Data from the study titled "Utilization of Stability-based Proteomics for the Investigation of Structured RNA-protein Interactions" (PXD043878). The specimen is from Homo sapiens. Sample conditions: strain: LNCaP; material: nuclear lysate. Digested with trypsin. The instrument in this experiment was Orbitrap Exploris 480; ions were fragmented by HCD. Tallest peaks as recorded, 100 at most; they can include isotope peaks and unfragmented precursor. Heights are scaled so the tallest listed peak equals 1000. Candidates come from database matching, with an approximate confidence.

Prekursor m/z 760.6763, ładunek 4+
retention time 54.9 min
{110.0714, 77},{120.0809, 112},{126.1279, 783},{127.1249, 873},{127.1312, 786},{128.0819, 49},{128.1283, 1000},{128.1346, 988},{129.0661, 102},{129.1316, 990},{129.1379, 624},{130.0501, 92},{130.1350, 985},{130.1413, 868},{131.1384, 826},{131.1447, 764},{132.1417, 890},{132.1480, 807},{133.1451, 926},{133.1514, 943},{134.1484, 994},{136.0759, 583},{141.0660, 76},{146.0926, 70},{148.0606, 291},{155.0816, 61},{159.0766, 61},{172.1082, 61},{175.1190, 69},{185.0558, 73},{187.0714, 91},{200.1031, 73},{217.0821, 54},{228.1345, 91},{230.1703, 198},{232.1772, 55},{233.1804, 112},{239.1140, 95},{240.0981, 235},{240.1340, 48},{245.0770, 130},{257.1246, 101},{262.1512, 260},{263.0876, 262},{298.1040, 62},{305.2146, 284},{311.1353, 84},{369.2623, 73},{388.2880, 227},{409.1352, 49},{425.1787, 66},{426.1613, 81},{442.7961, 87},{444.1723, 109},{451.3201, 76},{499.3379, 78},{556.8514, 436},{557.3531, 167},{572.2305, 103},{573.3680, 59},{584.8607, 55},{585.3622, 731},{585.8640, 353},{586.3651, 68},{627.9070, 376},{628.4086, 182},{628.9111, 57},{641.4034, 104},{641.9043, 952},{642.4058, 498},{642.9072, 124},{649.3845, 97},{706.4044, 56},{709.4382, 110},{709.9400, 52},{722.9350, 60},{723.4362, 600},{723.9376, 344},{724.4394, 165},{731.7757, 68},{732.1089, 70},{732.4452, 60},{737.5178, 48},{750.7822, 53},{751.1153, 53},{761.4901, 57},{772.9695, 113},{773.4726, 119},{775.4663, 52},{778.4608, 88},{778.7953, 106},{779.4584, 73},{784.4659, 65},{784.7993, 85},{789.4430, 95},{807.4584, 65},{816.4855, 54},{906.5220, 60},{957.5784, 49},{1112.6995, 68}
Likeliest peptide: (tmtpro)-K(tmtpro)FLDGIYVSEK(tmtpro)GTVQQADE
Match confidence: high, 99%
Calculated mass: 3038.6746 Da
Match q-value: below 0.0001
Organism: Homo sapiens
Neutral mass: 3038.676 Da
Interpreted peaks: 120.0809 (F immonium); 126.1279 (reporter ion); 127.1249 (reporter ion); 127.1312 (reporter ion); 128.1283 (reporter ion); 128.1346 (reporter ion); 129.1316 (reporter ion); 129.1379 (reporter ion); 130.0501 (y1-H2O); 130.1350 (reporter ion); 130.1413 (reporter ion); 131.1384 (reporter ion); 131.1447 (reporter ion); 132.1417 (reporter ion); 132.1480 (reporter ion); 133.1451 (reporter ion); 133.1514 (reporter ion); 134.1484 (reporter ion); 136.0759 (Y immonium); 141.0660 (int. GT-H2O); 148.0606 (y1); 159.0766 (int. GT); 172.1082 (int. QA-CO); 187.0714 (int. AD); 200.1031 (int. QA); 217.0821 (int. SE); 228.1345 (int. VQ); 245.0770 (y2-H2O); 257.1246 (int. QQ); 263.0876 (y2); 305.2146 (whole tag); 369.2623 (b1++); 442.7961 (b2++); 444.1723 (y4-H2O); 499.3379 (b3++); 556.8514 (b4++); 557.3531 (b4++ 13C); 572.2305 (y5-H2O); 585.3622 (b5++); 585.8640 (b5++ 13C); 586.3651 (b5++ 13C2); 641.9043 (b6++); 642.4058 (b6++ 13C); 642.9072 (b6++ 13C2); 649.3845 (int. SEK(tmtpro)); 706.4044 (int. SEK(tmtpro)G); 723.4362 (b7++); 723.9376 (b7++ 13C); 724.4394 (b7++ 13C2); 731.7757 (b11+++); 732.1089 (b11+++ 13C); 732.4452 (b11+++ 13C2); 737.5178 (b1); 750.7822 (b12+++); 751.1153 (b12+++ 13C); 772.9695 (b8++); 773.4726 (b8++ 13C); 784.4659 (b13+++); 784.7993 (b13+++ 13C); 816.4855 (b9++); 1112.6995 (b4)